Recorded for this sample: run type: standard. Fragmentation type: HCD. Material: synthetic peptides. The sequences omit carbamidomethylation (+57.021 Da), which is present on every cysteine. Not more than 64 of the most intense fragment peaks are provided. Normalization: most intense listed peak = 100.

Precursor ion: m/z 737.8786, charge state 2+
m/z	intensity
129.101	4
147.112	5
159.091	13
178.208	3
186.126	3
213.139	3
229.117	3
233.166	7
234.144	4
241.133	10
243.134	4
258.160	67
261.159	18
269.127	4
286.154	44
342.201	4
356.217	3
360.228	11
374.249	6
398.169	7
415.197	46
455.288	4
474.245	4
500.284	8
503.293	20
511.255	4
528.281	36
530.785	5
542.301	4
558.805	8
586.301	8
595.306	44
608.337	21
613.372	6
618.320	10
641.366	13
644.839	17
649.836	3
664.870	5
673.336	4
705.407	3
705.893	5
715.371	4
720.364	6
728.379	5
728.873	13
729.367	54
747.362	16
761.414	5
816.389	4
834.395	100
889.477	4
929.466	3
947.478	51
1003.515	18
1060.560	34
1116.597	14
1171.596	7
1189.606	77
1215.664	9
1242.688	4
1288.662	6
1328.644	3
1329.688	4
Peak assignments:
m/z 147.112: y1
m/z 374.249: y3
m/z 503.293: y4
m/z 618.320: y5
m/z 747.362: y6
m/z 834.395: y7
m/z 947.478: y8
m/z 474.245: y8++
m/z 1060.560: y9
m/z 530.785: y9++
m/z 1189.606: y10
m/z 595.306: y10++
m/z 1288.662: y11
m/z 644.839: y11++
m/z 286.154: b2
m/z 415.197: b3
m/z 528.281: b4
m/z 641.366: b5
m/z 1328.644: b11
m/z 129.101: y1-H2O
m/z 816.389: y7-H2O
m/z 929.466: y8-H2O
m/z 1171.596: y10-H2O
m/z 586.301: y10-H2O++
m/z 258.160: a2
m/z 500.284: a4
m/z 613.372: a5
m/z 728.873: precursor-H2O++
m/z 729.367: precursor-NH3++
m/z 229.117: int VE
m/z 243.134: int EL
m/z 342.201: int VEL
m/z 356.217: int ELI
m/z 455.288: int VELI
m/z 159.091: immonium W
Peptide call: WVELISEDERAK
Certainty: confident
Could also be: none
Modified residues: none; Molecular formula: C65H103N17O22; Calculated mass: 1473.7464 Da; Explained intensity: 79%; Residues the ladder does not order: R10-A11